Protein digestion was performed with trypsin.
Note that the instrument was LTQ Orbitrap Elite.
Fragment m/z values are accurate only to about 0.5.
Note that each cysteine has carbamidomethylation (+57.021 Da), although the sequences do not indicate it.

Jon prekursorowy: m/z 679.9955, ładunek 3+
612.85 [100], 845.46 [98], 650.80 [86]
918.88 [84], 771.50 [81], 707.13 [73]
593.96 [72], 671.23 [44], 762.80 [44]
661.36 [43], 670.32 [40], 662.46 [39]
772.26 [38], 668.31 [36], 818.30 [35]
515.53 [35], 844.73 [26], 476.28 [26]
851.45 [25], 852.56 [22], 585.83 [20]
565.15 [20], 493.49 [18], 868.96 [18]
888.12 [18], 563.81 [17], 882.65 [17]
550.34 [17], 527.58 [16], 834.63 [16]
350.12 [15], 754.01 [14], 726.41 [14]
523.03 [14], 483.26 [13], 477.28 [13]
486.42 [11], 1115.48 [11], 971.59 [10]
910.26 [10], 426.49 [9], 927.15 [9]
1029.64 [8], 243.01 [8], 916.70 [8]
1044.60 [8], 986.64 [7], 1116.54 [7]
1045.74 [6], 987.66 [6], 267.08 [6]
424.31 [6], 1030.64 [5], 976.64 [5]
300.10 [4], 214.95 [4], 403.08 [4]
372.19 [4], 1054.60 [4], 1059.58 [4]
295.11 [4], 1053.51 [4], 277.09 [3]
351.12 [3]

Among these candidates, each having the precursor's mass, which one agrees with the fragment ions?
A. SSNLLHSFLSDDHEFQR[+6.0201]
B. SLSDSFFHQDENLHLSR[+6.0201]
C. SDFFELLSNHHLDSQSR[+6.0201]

Pick C, SDFFELLSNHHLDSQSR[+6.0201]. b and y ions matched in the spectrum: 4 for A, 2 for B and 14 for C.

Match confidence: 99%
Assignments:
b3: 350.12
b3 isotope: 351.12
y4: 483.26
y8++: 493.49
b9++: 527.58
y9++: 550.34
y14+++: 563.81
y10++: 593.96
y15+++: 612.85
y11++: 650.80
y12++: 707.13
y13++: 771.50
y14++: 844.73
y15++: 918.88
b9: 1053.51